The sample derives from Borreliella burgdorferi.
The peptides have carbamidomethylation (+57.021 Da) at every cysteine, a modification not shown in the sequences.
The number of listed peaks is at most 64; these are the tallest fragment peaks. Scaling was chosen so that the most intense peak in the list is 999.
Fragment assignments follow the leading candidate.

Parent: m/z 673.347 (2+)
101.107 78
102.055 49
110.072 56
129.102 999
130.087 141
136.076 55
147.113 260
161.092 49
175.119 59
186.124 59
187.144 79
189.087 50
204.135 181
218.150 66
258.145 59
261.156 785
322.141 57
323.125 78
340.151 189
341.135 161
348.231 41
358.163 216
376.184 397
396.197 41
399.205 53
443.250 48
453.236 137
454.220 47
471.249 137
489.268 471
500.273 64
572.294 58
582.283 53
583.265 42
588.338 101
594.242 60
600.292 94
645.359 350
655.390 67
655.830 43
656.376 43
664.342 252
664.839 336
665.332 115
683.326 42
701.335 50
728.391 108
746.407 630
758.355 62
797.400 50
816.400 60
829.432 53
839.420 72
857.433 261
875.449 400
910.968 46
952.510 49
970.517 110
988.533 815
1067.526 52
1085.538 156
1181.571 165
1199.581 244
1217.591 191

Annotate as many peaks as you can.
147.113: y1 +K, 261.156: y2 +N, 746.407: y6, 875.449: y7 +E, 1217.591: y10 +LND, 471.249: b4, 600.292: b5 +E, 1085.538: b9, 1199.581: b10 +N, 129.102: y1-H2O, 130.087: y1-NH3, 500.273: y4-H2O, 728.391: y6-H2O, 857.433: y7-H2O, 453.236: b4-H2O, 454.220: b4-NH3, 582.283: b5-H2O, 583.265: b5-NH3, 1067.526: b9-H2O, 1181.571: b10-H2O, 101.107: a1, 572.294: a5, 664.342: precursor-H2O²⁺, 664.839: precursor-NH3²⁺, 258.145: internal-EK, 340.151: internal-DEI-H2O, 358.163: internal-DEI, 102.055: immonium E, 665.332: precursor-NH3²⁺ iso1

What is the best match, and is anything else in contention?
- KLNDEIN[Deamidated]EKNK (prob. 0.90)

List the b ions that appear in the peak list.
b4, b5, b9 and b10.

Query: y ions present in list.
y1, y2, y6, y7 and y10.

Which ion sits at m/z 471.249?
Ion b4 is the peak at m/z 471.249: the first 4 residues (KLND), charge 1+.